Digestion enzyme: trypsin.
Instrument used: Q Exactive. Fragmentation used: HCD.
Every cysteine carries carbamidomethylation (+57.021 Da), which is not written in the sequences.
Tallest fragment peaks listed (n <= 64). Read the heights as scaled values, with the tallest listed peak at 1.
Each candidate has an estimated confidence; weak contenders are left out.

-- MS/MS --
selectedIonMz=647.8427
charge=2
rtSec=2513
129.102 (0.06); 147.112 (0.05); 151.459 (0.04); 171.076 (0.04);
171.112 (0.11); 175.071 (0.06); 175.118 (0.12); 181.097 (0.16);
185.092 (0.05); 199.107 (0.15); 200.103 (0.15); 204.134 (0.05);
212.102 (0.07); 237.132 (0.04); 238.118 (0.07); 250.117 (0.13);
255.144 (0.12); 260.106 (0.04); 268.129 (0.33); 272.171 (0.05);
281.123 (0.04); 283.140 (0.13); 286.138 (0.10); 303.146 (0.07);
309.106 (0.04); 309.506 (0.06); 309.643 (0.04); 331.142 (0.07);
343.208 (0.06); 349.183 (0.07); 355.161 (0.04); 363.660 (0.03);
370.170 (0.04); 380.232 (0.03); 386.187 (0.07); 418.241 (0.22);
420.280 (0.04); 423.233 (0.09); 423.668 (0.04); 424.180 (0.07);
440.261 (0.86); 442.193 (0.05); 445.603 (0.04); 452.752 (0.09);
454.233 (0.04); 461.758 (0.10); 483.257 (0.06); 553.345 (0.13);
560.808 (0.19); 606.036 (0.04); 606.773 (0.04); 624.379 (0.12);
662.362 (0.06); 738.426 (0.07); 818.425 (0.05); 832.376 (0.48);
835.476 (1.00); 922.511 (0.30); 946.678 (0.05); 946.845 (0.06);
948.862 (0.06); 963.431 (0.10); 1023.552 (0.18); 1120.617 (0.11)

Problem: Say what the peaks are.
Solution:
175.12 → y1
343.21 → y3
440.26 → y4
553.35 → y5
624.38 → y6
738.43 → y7
835.48 → y8
418.24 → y8++
922.51 → y9
461.76 → y9++
1023.55 → y10
1120.62 → y11
560.81 → y11++
175.07 → b2
423.23 → y4-NH3
452.75 → y9-H2O++
355.16 → b4-H2O
442.19 → b5-H2O
171.11 → internal PT-CO
181.10 → internal PT-H2O
185.09 → internal SP
199.11 → internal PT
212.10 → internal PN
268.13 → internal SPT-H2O
283.14 → internal PNA
286.14 → internal SPT
370.17 → internal SPNA

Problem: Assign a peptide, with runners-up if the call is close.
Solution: SSPTSPNALPPAR
How sure: 98%